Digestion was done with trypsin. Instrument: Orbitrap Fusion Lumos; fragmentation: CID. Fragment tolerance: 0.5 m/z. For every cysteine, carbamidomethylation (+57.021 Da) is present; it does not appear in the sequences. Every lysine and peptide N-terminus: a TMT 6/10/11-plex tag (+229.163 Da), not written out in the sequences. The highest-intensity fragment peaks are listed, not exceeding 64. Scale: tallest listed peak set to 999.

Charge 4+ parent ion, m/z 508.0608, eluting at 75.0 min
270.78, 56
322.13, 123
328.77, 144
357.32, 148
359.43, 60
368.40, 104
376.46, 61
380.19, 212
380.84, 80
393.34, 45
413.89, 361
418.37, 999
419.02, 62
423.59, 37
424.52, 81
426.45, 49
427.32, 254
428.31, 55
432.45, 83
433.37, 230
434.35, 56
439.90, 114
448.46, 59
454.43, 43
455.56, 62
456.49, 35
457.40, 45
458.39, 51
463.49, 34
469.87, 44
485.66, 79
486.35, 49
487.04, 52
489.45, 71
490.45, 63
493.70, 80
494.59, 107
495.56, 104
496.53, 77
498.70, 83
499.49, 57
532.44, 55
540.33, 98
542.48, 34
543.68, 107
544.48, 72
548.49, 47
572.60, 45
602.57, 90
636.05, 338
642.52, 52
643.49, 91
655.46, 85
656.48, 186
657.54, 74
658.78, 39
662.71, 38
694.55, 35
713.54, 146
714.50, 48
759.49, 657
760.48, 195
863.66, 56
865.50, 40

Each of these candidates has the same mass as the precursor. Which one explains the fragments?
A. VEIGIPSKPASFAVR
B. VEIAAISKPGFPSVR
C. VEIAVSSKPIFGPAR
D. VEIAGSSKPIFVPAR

B, namely VEIAAISKPGFPSVR. The matched b and y ions number 4 for A, 14 for B, 6 for C and 6 for D.

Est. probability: 99%
Peaks accounted for:
380.19	y_7(2+)
413.89	b_6(2+)
439.90	y_10(3+)
602.57	y_9(2+)
636.05	b_8(2+)
642.52	b_4
694.55	y_11(2+)
713.54	b_5
714.50	b_5 iso1
759.49	y_7
760.48	y_7 iso1